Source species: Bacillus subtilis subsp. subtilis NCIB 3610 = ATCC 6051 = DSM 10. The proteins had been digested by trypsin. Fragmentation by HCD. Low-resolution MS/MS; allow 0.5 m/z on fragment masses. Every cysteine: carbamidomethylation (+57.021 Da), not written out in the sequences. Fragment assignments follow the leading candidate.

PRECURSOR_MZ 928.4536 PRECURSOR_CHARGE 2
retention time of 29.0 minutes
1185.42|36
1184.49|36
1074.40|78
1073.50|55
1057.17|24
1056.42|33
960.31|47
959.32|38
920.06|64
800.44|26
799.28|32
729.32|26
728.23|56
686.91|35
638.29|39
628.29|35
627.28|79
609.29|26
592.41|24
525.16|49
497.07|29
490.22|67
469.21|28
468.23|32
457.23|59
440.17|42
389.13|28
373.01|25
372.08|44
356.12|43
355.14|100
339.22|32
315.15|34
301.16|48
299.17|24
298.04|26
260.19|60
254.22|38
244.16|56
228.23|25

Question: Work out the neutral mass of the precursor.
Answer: Take the m/z, subtract 1.00728, multiply what remains by 2, and you get 1854.893 Da.

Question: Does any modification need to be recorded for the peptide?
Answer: The answer is no.

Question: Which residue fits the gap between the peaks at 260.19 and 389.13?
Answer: Gap of 128.94 observed, consistent with residue mass 129.04 for glutamate (E).

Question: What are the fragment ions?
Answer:
mz,ion
260.19,y2
298.04,b3-NH3
315.15,b3
355.14,b4-NH3
372.08,b4
389.13,y3
468.23,b5-NH3
490.22,y4
525.16,b6-NH3
592.41,y10-H2O 2+
609.29,y5-H2O
627.28,y5
628.29,y5 iso1
638.29,b7-NH3
728.23,y6
729.32,y6 iso1
799.28,y7
959.32,y8
1073.50,y9

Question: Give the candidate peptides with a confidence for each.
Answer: ANEGLGLQNCATHTEIK
Estimated probability: 99%

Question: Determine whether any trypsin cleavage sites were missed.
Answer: None were missed.

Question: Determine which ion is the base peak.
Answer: m/z 355.14 is labelled b4-NH3, which refers to the first 4 residues (ANEG), charge 1+ after loss of ammonia.